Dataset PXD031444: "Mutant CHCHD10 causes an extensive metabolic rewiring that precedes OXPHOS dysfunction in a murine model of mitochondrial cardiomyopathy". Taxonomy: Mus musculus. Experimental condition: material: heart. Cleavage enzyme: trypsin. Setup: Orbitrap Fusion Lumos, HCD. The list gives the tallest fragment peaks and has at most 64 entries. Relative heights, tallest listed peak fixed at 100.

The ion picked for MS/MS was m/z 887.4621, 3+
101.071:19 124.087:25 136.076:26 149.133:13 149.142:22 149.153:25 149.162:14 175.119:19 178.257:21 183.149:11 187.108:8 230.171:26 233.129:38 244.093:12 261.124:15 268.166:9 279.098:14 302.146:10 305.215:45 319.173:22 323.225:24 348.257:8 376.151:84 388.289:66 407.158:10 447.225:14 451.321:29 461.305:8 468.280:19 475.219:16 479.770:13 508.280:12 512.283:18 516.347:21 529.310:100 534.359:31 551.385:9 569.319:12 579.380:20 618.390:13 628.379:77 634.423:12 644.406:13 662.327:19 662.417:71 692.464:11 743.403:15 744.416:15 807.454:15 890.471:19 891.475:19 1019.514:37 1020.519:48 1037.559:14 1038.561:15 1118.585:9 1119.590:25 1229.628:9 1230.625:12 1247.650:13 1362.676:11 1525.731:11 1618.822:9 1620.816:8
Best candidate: K(tmtpro)TQPYDVYDQVEFDVPIGSR (confidence 0.75) / (tmtpro)-KTQPYDVYDQVEFDVPIGSR (confidence 0.25)
The doubt is over which residue is modified.
Precursor neutral mass: 2659.364 Da
Matched peaks (best match): immonium Q = 101.07 | immonium Y = 136.08 | y1 = 175.12 | internal PY-CO = 233.13 | internal DQ = 244.09 | internal PY = 261.12 | internal PIG = 268.17 | internal YD = 279.10 | y3-NH3 = 302.15 | whole tag = 305.22 | y3 = 319.17 | internal PYD = 376.15 | internal YDQ = 407.16 | internal PYDV = 475.22 | y5-NH3 = 512.28 | b2-H2O = 516.35 | y5 = 529.31 | b2 = 534.36 | y6 = 628.38 | a3 = 634.42 | b3-H2O = 644.41 | b3 = 662.42 | y7 = 743.40 | y8 = 890.47 | y8 iso1 = 891.48 | y9 = 1019.51 | b6 = 1037.56 | b6 iso1 = 1038.56 | y10 = 1118.59 | b7-NH3 = 1119.59 | y11-NH3 = 1229.63 | y11-NH3 iso1 = 1230.63